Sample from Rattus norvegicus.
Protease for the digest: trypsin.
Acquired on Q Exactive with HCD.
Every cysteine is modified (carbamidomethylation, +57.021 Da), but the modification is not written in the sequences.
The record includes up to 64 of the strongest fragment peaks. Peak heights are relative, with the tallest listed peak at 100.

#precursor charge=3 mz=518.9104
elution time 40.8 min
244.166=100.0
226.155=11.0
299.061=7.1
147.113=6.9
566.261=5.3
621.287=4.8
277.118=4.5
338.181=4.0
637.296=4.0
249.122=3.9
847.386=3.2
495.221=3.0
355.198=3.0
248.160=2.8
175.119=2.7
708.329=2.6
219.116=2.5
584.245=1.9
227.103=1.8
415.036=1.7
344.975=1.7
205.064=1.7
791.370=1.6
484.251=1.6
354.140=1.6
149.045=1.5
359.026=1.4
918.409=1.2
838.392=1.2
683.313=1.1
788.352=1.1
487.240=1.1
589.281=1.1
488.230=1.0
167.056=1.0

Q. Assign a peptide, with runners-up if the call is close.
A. KFSEEPEAAASCTK (99%)

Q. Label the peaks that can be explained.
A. y1 = 147.113; y5 = 566.261; b5 = 621.287; y6 = 637.296; b7 = 847.386; y4 = 495.221; y2 = 248.160; y7 = 708.329; b8 = 918.409